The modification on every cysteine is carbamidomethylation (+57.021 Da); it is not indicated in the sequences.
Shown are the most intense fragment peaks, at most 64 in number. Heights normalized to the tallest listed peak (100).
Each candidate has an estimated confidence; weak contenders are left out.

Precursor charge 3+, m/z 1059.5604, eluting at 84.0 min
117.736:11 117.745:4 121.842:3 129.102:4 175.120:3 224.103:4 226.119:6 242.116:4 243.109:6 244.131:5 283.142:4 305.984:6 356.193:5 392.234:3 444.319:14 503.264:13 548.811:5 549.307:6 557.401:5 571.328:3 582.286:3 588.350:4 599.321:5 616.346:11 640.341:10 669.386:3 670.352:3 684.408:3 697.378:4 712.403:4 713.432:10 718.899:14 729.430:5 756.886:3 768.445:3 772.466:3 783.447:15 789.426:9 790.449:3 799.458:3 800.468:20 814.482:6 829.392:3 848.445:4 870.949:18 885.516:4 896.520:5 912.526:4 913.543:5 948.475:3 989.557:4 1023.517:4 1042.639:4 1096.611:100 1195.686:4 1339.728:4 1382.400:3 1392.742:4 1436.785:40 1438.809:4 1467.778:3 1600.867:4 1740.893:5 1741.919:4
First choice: DKTGGQIVITHEIANYPGSVPNATGPSLIAR - 90%
PTMs: none
Formula: C139H226N40O45
Precursor mass error: -1.0 ppm
Explained intensity: 57%
Bond coverage: 13 of 30
Protein: Thioredoxin reductase (trxB3, Q185M7)
Position in protein: 36-66
Ions assigned:
y1: 175.120
int(PGS-H2O): 224.103
b2-H2O: 226.119
int(PGS): 242.116
int(GGQ): 243.109
b2: 244.131
int(PNA): 283.142
int(GGQI): 356.193
y11++: 548.811
b12++: 640.341
y7: 713.432
y15++: 718.899
b15++: 789.426
y8: 814.482
y17-H2O++: 848.445
b16++: 870.949
y9: 885.516
b9: 912.526
y11: 1096.611
y12: 1195.686
y14: 1339.728
b13: 1392.742
y15: 1436.785
b16: 1740.893

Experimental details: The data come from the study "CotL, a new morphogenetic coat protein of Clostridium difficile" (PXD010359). Source species: Clostridioides difficile 630. The sample: strain: 630; material: spores; extract: total spore proteins, urea 8 M. Proteins were proteolysed with trypsin. Fragment spectra were generated by HCD and measured on Q Exactive HF.